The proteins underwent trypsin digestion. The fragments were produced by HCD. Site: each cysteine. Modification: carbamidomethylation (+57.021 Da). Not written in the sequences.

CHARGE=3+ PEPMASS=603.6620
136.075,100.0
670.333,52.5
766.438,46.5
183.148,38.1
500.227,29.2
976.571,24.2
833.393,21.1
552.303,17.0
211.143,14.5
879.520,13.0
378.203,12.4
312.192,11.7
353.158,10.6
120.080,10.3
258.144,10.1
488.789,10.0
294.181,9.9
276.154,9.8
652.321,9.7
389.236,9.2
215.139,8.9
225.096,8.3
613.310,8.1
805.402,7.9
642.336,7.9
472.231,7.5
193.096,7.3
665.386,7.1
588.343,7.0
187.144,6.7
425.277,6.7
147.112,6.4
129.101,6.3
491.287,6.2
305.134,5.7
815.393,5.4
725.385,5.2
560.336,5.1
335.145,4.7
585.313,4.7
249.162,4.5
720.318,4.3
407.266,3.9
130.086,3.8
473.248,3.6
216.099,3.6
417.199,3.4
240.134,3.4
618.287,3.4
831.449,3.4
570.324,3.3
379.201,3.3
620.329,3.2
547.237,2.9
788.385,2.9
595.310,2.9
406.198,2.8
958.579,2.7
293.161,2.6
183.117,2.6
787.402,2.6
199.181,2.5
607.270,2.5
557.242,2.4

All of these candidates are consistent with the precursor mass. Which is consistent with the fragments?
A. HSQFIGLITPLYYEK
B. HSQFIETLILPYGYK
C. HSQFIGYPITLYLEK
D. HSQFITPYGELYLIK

HSQFIGYPITLYLEK, option C. Matched b and y fragment ions: 8 for A, 5 for B, 17 for C and 6 for D.

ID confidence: 0.99
Ions assigned:
imm(F)	120.080
y1-18	129.101
y1-17	130.086
imm(Y)	136.075
y1	147.112
internal PI-28	183.148
internal IT-28	187.144
internal PI	211.143
internal IT	215.139
internal SQ	216.099
b2	225.096
y2-18	258.144
y2	276.154
internal PIT-18	294.181
internal PIT	312.192
b3-18	335.145
b3	353.158
internal TLY	378.203
y3	389.236
internal YLE	406.198
b7(2+)	417.199
internal PITL	425.277
a4	472.231
y8(2+)	488.789
internal ITLY	491.287
b4	500.227
y4	552.303
y9(2+)	570.324
a5	585.313
internal PITLY	588.343
b5-18	595.310
b5	613.310
b11-18(2+)	620.329
a6	642.336
b6-18	652.321
y5	665.386
b6	670.333
y6	766.438
a7	805.402
b7-18	815.393
b7	833.393
y7	879.520
y8-18	958.579
y8	976.571